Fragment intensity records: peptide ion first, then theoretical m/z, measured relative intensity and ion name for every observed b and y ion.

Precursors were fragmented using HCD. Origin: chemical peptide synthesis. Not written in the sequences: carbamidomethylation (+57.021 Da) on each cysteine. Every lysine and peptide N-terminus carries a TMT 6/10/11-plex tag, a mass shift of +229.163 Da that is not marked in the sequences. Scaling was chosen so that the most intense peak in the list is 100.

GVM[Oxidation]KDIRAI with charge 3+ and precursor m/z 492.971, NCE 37
132.102: 4 [y1]
203.139: 3 [y2]
287.192: 3 [b1]
359.240: 18 [y3]
386.260: 4 [b2]
445.780: 1 [b4++]
472.324: 100 [y4]
472.808: 1 [y6++]
503.294: 22 [b5++]

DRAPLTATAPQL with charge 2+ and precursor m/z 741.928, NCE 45
132.102: 24 [y1]
260.160: 59 [y2]
345.197: 67 [b1]
357.213: 98 [y3]
442.264: 100 [b6++]
477.782: 92 [b7++]
501.298: 100 [b2]
528.306: 90 [b8++]
563.825: 22 [b9++]
572.335: 27 [b3]
612.351: 4 [b10++]
669.388: 6 [b4]
782.472: 16 [b5]
883.520: 24 [b6]
954.557: 22 [b7]
1055.605: 41 [b8]
1126.642: 12 [b9]

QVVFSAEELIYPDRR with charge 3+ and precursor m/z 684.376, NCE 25
166.114: 100 [y2++]
175.119: 6 [y1]
272.154: 3 [y4++]
331.220: 15 [y2]
353.685: 3 [y5++]
358.229: 3 [b1]
410.227: 2 [y6++]
457.297: 2 [b2]
466.769: 8 [y7++]
531.291: 8 [y8++]
543.300: 4 [y4]
556.366: 4 [b3]
703.434: 3 [b4]
706.363: 4 [y5]
748.381: 1 [y12++]
790.466: 2 [b5]
797.915: 2 [y13++]
819.447: 1 [y6]
847.449: 2 [y14++]
861.503: 2 [b6]
939.004: 3 [b14++]
990.546: 2 [b7]
1119.588: 5 [b8]
1345.756: 1 [b10]

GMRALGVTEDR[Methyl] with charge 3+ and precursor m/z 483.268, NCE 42
189.135: 100 [y1]
287.192: 6 [b1]
287.670: 21 [b3++]
304.162: 41 [y2]
323.189: 3 [b4++]
379.731: 1 [b5++]
408.242: 10 [b6++]
418.232: 17 [b2]
433.204: 9 [y3]
457.776: 8 [b7++]
508.300: 8 [b8++]
534.252: 30 [y4]
572.821: 8 [b9++]
574.333: 1 [b3]
630.334: 14 [b10++]
633.320: 8 [y5]
690.342: 37 [y6]
803.426: 10 [y7]
815.476: 1 [b6]
874.463: 9 [y8]
1030.564: 1 [y9]

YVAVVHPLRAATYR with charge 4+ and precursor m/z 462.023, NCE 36
175.119: 14 [y1]
316.519: 1 [y8+++]
338.182: 2 [y2]
362.205: 6 [y9+++]
369.206: 2 [y6++]
393.234: 19 [b1]
425.748: 4 [y7++]
439.230: 2 [y3]
474.275: 100 [y8++]
492.302: 29 [b2]
510.267: 2 [y4]
542.804: 35 [y9++]
563.339: 62 [b3]
581.304: 8 [y5]
592.338: 21 [y10++]
641.873: 6 [y11++]
662.407: 42 [b4]
677.391: 6 [y12++]
726.925: 2 [y13++]
761.476: 15 [b5]
947.542: 2 [y8]